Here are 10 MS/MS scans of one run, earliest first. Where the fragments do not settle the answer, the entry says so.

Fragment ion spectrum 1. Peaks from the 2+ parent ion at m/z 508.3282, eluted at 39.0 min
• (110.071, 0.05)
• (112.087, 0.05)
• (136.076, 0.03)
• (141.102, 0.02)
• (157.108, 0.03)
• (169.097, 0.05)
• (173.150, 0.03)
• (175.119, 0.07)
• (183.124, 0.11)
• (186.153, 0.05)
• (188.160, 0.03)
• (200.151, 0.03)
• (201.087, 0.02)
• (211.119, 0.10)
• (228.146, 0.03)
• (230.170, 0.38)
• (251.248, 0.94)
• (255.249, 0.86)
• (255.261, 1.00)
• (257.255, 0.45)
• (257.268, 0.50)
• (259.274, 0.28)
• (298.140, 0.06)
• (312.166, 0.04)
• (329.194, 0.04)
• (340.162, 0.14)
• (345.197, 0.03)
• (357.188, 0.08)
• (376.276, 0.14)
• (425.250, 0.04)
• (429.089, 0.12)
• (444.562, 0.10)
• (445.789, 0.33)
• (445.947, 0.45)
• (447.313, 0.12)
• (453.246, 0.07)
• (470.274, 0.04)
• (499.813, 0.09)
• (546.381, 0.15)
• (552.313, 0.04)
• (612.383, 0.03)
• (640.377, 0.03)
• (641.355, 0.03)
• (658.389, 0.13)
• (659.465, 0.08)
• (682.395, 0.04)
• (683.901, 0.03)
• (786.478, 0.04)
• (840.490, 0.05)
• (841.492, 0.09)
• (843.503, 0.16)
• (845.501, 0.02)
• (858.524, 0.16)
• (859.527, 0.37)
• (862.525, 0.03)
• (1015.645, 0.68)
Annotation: 376.28 y1, 447.31 y2, 546.38 y3, 659.47 y4, 228.15 b2, 357.19 b3, 470.27 b4, 640.38 b6, 211.12 b2-NH3, 340.16 b3-NH3, 453.25 b4-NH3, 552.31 b5-NH3, 200.15 a2, 329.19 a3, 612.38 a6, 499.81 precursor-NH3++, 1015.65 precursor, 112.09 immonium R-NH3, 230.17 intact tag
Likeliest peptide: RAEIVAK(tmt)
Est. probability: 0.80
Competing matches: none of these (0.20)

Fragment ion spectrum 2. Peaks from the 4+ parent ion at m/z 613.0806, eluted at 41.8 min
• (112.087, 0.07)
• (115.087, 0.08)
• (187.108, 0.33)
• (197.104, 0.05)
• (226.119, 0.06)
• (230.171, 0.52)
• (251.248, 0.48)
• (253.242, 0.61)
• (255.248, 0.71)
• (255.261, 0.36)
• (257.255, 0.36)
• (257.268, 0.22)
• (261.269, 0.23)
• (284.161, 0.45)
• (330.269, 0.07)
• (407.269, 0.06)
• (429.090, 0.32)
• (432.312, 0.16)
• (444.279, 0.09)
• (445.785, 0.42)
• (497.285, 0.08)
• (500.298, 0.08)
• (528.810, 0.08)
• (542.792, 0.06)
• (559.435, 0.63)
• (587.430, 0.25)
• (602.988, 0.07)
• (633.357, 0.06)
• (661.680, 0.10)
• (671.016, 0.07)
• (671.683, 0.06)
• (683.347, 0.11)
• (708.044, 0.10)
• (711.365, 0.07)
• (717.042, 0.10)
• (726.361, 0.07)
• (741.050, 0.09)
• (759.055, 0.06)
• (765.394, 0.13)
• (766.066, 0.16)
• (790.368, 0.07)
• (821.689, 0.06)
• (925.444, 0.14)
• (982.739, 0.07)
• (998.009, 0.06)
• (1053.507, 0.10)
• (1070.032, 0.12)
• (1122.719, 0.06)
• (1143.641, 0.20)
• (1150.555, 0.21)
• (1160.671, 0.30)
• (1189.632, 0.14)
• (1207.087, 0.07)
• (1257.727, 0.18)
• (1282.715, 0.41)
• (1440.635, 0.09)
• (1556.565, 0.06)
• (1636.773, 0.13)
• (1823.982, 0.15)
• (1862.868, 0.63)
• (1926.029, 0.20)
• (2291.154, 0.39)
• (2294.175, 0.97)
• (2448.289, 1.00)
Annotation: 187.11 y2, 284.16 y3, 497.29 y5, 683.35 y7, 925.44 y10, 1053.51 y11, 1150.56 y12, 790.37 y16++, 1636.77 y17, 1862.87 y19, 587.43 b1, 407.27 b3++, 500.30 b5++, 528.81 b6++, 1143.64 b7, 1823.98 b14, 1282.72 b8-NH3, 559.44 a1, 112.09 immonium R-NH3, 230.17 intact tag
Likeliest peptide: (tmt)-K(tmt)PEGEGSRPQGGQGEGRPPA
Est. probability: 0.99

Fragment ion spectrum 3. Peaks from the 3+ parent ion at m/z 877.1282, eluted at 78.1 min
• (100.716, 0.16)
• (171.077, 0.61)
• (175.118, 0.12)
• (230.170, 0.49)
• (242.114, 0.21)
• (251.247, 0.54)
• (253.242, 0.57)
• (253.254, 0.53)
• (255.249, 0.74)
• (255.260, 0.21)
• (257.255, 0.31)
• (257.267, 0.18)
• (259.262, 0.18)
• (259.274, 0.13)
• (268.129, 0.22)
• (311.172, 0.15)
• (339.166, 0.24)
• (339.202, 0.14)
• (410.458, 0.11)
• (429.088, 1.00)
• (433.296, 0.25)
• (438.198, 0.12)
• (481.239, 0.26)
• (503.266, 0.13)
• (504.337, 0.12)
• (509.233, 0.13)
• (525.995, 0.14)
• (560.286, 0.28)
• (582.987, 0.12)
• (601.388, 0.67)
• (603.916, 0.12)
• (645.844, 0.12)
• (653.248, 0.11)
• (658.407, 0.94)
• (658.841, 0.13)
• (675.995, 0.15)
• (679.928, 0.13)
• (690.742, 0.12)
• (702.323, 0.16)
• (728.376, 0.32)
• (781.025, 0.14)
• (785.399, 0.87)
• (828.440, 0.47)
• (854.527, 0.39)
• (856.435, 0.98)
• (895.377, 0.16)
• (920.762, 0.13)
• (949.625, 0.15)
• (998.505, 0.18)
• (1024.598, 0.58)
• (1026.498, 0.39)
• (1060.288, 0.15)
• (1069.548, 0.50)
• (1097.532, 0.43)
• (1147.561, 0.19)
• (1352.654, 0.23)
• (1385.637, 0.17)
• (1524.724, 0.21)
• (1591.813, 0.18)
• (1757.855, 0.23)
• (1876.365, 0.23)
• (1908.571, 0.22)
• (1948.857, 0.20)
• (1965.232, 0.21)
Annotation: 433.30 y2, 504.34 y3, 601.39 y4, 658.41 y5, 854.53 y7, 1024.60 y9, 503.27 b3, 560.29 b4, 728.38 b6, 785.40 b7, 856.44 b8, 1026.50 b10, 1097.53 b11, 828.44 a8, 998.51 a10, 1069.55 a11, 242.11 int SGP, 268.13 int P(ox)GP, 311.17 int GPVG, 339.17 int AP(ox)GP, 438.20 int P(ox)GPP(ox)G, 509.23 int P(ox)GAP(ox)GP, 230.17 intact tag
Likeliest peptide: (tmt)-GESGPAGAP(ox)GAP(ox)GPP(ox)GAP(ox)GPVGPAGK(tmt)
Est. probability: 0.65
Competing matches: none of these (0.35)

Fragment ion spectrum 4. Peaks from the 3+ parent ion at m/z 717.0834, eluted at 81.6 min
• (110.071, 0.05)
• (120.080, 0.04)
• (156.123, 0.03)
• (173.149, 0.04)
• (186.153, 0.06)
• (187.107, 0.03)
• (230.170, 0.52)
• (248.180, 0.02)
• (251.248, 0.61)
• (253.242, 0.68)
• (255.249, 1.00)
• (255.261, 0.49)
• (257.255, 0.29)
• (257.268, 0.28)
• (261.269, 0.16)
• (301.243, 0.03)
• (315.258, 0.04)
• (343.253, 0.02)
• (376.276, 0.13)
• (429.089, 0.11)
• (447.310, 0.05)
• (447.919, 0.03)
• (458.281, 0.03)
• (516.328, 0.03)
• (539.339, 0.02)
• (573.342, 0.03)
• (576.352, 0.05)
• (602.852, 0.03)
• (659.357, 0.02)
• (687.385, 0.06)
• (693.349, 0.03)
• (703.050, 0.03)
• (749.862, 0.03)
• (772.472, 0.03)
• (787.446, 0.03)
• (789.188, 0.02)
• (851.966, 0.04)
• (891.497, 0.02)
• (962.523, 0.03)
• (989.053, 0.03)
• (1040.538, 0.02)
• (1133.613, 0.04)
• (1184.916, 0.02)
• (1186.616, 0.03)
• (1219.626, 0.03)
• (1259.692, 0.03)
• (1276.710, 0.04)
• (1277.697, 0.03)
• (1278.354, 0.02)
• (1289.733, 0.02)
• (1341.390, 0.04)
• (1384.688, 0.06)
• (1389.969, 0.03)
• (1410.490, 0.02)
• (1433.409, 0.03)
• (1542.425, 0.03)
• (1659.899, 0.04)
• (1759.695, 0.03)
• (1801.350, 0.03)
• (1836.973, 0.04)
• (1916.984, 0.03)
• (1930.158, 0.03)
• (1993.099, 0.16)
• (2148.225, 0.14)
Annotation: 376.28 y1, 447.31 y2, 576.35 y3, 891.50 y6, 962.52 y7, 1219.63 y9, 343.25 b1, 573.34 b3, 687.39 b8++, 787.45 b10++, 851.97 b11++, 315.26 a1, 230.17 intact tag
Likeliest peptide: (tmt)-LTEK(tmt)EQAN(deam)TVEAK(tmt)
Est. probability: 0.90

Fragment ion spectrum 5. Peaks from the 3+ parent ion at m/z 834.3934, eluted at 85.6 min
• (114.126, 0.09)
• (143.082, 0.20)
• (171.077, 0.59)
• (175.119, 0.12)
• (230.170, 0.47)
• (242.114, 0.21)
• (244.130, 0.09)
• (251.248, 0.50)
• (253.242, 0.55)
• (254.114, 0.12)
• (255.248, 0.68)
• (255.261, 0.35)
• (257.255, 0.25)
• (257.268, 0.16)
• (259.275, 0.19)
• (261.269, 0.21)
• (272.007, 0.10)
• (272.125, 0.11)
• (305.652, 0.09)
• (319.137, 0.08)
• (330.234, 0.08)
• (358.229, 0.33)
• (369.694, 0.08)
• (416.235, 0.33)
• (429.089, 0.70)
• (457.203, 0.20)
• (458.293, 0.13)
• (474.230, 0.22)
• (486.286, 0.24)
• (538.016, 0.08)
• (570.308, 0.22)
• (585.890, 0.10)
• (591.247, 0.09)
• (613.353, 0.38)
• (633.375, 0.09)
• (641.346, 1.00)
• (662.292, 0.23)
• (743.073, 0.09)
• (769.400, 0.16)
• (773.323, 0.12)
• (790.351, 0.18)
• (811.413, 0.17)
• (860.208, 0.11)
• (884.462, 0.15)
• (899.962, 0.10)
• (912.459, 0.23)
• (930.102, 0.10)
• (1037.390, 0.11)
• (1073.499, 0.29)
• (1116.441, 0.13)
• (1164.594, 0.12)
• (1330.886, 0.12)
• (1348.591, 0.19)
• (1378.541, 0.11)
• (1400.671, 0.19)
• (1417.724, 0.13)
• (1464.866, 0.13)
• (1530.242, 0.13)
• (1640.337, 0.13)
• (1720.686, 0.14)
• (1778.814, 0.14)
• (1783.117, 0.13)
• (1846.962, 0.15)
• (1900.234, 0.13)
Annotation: 175.12 y1, 474.23 y4, 662.29 y6, 790.35 y7, 1073.50 y10, 1348.59 y13, 416.24 b2, 570.31 b4, 641.35 b5, 811.41 b7, 912.46 b8, 457.20 y4-NH3, 773.32 y7-NH3, 613.35 a5, 884.46 a8, 242.11 int GAP(ox), 254.11 int P(ox)GT-H2O, 272.13 int P(ox)GT, 230.17 intact tag
Likeliest peptide: (tmt)-GEPGAP(ox)GTP(ox)GAMGSP(ox)GLQGMP(ox)GER
Est. probability: 0.35
Competing matches: none of these (0.65)

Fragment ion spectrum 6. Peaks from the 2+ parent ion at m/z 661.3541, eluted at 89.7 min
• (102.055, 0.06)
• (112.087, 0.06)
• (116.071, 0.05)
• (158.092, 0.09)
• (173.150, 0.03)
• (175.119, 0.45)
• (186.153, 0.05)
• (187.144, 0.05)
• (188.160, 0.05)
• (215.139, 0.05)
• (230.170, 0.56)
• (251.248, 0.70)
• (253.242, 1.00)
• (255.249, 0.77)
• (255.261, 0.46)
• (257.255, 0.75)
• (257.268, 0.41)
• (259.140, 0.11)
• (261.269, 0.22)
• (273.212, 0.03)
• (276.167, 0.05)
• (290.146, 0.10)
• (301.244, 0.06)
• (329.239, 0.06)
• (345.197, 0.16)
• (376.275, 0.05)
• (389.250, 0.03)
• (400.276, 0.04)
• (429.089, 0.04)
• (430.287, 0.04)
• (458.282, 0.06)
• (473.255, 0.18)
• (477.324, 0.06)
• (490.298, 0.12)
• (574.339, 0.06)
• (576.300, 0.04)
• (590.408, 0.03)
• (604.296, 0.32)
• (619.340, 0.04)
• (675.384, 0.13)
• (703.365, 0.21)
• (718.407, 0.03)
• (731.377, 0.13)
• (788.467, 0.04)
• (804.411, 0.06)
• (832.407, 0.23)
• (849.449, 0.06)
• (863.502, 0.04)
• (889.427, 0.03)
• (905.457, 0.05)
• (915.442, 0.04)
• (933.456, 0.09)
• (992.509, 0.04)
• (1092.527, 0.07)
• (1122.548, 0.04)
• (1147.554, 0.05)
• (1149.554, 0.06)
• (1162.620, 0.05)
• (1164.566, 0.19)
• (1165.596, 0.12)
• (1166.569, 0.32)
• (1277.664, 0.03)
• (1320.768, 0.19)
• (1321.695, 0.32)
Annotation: 473.26 b3, 604.30 b4, 703.37 b5, 832.41 b6, 933.46 b7, 915.44 b7-H2O, 576.30 a4, 804.41 a6, 905.46 a7, 1321.70 precursor, 102.06 immonium E, 230.17 intact tag
Likeliest peptide: (tmt)-GGEMVETLTVG
Est. probability: 0.45
Competing matches: none of these (0.55)

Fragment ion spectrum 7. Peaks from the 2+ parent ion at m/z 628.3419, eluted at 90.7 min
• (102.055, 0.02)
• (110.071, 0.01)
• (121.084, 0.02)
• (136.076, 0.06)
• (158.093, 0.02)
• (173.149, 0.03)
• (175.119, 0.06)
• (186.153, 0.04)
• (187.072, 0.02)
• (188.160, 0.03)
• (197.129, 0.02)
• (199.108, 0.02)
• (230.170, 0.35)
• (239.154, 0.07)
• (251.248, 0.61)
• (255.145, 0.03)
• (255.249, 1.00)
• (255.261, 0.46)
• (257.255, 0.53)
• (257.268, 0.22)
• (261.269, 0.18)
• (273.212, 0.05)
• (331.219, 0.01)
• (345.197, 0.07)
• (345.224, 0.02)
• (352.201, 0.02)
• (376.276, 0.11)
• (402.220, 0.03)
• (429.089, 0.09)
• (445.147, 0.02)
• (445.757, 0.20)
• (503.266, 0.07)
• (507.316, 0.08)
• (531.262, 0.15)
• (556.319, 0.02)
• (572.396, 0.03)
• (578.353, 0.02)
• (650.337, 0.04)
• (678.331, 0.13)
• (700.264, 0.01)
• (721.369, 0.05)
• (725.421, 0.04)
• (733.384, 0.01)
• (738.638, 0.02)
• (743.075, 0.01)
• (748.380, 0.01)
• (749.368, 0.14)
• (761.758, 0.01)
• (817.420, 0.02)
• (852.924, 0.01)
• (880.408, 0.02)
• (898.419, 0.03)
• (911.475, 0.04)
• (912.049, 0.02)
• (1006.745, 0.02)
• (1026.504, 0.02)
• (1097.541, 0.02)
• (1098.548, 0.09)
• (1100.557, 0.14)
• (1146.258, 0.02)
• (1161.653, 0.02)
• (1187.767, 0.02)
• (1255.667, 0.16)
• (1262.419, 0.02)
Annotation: 376.28 y1, 507.32 y2, 578.35 y3, 725.42 y4, 345.20 b1, 402.22 b2, 531.26 b3, 678.33 b4, 749.37 b5, 880.41 b6, 503.27 a3, 650.34 a4, 721.37 a5, 102.06 immonium E, 230.17 intact tag
Likeliest peptide: (tmt)-DGEFAMK(tmt)
Est. probability: 0.99

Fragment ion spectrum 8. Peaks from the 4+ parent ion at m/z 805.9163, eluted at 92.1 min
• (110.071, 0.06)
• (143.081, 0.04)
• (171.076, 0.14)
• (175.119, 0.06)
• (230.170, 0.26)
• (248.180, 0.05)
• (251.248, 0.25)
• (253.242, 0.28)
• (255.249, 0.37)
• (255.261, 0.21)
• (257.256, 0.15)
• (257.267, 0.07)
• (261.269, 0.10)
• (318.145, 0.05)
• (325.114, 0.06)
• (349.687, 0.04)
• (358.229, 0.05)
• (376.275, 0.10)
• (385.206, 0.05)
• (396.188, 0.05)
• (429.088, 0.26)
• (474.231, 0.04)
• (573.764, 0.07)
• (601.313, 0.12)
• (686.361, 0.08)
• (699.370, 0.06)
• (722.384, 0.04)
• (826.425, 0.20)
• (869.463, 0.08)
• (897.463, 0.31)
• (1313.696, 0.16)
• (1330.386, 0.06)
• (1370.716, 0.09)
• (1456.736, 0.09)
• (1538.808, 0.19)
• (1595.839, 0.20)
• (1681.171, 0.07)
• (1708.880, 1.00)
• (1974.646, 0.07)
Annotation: 175.12 y1, 474.23 y4, 1313.70 y11, 1370.72 y12, 1538.81 y14, 1595.84 y15, 1708.88 y16, 601.31 b4, 826.43 b7, 897.46 b8, 869.46 a8, 143.08 int P(ox)G-CO, 171.08 int P(ox)G, 318.15 int P(ox)GF, 396.19 int P(ox)GPAG, 230.17 intact tag
Likeliest peptide: (tmt)-GEQGPAGAP(ox)GFQGLP(ox)GPAGPAGEAGK(tmt)P(ox)GER
Est. probability: 0.35
Competing matches: none of these (0.65)

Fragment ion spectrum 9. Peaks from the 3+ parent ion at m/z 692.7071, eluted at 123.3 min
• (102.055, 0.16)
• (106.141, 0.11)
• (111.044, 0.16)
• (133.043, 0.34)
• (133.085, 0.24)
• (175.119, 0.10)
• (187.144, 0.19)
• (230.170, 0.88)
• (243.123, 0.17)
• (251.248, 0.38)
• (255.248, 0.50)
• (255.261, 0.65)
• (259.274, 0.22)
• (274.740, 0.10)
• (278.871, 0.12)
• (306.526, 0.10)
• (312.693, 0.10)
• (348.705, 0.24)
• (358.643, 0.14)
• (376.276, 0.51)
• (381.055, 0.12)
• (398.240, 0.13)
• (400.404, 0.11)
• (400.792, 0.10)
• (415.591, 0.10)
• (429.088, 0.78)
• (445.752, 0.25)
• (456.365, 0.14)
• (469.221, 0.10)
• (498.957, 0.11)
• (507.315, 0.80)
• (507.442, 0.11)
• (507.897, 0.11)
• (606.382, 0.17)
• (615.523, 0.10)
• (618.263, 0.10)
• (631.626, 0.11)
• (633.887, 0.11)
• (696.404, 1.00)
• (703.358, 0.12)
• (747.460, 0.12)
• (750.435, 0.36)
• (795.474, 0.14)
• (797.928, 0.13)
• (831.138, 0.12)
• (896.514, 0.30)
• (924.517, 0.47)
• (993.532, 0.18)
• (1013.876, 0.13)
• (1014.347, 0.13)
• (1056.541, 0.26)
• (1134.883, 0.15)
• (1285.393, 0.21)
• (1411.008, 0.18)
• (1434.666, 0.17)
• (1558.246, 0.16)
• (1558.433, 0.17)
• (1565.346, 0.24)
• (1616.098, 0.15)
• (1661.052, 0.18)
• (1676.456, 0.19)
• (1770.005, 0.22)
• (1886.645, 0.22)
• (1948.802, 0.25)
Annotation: 376.28 y1, 507.32 y2, 606.38 y3, 750.44 y5, 696.40 b6, 348.71 b6++, 795.47 b7, 398.24 b7++, 924.52 b8, 187.14 a2, 896.51 a8, 102.06 immonium E, 133.04 immonium C(cam), 230.17 intact tag
Likeliest peptide: TIRPLDVEC(cam)IEGSVMK(tmt)
Est. probability: 0.90

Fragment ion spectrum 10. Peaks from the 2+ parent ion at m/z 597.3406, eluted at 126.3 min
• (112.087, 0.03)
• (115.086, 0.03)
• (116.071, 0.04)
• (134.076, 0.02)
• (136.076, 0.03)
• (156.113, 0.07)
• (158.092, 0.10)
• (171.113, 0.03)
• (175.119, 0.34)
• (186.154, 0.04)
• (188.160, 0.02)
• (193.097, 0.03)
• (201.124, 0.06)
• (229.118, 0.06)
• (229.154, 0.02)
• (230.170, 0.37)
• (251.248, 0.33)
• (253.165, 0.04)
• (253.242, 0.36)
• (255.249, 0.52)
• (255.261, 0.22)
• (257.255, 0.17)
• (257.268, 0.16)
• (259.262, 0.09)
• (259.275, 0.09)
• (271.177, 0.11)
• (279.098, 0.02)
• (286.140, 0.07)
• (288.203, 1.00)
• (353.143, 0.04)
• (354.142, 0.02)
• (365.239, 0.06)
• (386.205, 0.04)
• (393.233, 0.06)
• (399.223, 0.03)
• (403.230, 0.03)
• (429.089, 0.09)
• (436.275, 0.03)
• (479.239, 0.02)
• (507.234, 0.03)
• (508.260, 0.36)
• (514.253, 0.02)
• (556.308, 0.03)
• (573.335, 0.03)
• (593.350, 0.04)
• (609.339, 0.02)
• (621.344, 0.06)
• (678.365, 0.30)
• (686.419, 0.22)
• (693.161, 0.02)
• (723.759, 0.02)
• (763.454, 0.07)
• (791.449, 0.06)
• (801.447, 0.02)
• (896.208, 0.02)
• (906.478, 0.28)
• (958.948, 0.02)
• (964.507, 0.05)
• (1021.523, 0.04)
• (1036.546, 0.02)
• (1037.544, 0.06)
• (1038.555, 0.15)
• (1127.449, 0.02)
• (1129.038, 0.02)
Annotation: 175.12 y1, 288.20 y2, 403.23 y3, 573.34 y5, 686.42 y6, 801.45 y7, 393.23 b1, 508.26 b2, 621.34 b3, 678.37 b4, 791.45 b5, 906.48 b6, 158.09 y1-NH3, 271.18 y2-NH3, 386.21 y3-NH3, 556.31 y5-NH3, 365.24 a1, 593.35 a3, 763.45 a5, 171.11 int LG, 201.12 int N(deam)L-CO, 229.12 int N(deam)L, 286.14 int N(deam)LG, 399.22 int N(deam)LGL, 112.09 immonium R-NH3, 136.08 immonium Y, 230.17 intact tag
Likeliest peptide: (tmt)-YN(deam)LGLDLR
Est. probability: 0.99

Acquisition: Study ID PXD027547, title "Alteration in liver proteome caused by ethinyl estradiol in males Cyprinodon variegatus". The sample comes from Cyprinodon variegatus. The sample: run type: fraction series; material: liver; sex: male; TMT mix: 5 ethinyl estradiol 100 ng/L pools and 5 solvent control (DMSO) pools; time: 7 days exposure. Peptides were produced with trypsin as the protease. Instrument used: LTQ Orbitrap Elite.